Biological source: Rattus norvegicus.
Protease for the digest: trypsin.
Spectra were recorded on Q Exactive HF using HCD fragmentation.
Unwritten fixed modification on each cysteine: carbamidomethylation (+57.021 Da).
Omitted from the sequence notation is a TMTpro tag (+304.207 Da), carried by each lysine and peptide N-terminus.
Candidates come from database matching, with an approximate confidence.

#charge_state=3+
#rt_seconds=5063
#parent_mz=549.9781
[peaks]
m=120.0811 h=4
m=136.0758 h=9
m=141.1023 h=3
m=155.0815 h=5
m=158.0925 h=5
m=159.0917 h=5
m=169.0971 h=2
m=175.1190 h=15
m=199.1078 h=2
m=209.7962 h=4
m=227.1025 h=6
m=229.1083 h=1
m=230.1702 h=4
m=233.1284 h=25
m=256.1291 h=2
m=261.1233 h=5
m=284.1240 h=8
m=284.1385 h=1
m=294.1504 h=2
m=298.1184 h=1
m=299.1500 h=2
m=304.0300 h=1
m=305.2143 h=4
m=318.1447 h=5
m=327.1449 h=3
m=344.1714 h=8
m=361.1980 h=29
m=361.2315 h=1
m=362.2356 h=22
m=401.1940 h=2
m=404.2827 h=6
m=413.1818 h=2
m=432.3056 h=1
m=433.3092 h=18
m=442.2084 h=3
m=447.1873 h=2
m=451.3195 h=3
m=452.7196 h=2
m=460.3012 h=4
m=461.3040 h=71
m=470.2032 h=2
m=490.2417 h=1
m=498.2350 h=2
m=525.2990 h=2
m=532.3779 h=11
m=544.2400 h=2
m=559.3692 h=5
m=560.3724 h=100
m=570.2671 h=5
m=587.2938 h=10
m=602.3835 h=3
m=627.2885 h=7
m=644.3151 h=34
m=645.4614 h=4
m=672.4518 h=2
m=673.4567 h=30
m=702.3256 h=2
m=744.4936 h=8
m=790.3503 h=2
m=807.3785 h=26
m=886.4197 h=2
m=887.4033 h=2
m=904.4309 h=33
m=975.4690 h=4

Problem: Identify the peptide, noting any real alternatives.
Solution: GVVLAPYGPEWR
Chance of being right: 99%
Runners-up: -

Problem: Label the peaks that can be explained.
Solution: 136.08 immonium Y | 141.10 int AP-28 | 155.08 int GP | 158.09 y1-17 | 159.09 immonium W | 169.10 int AP | 175.12 y1 | 199.11 int PE-28 | 227.10 int PE | 233.13 int PY-28 | 261.12 int PY | 284.12 int GPE | 294.15 y4(2+) | 305.21 cleaved tag | 318.14 int PYG | 344.17 y2-17 | 361.20 y2 | 362.24 b1 | 413.18 int PEW | 433.31 a2 | 447.19 int YGPE | 452.72 y7(2+) | 461.30 b2 | 470.20 int GPEW | 490.24 y3 | 532.38 a3 | 544.24 int PYGPE | 560.37 b3 | 570.27 y4-17 | 587.29 y4 | 627.29 y5-17 | 644.32 y5 | 645.46 a4 | 673.46 b4 | 744.49 b5 | 790.35 y6-17 | 807.38 y6 | 886.42 y7-18 | 887.40 y7-17 | 904.43 y7 | 975.47 y8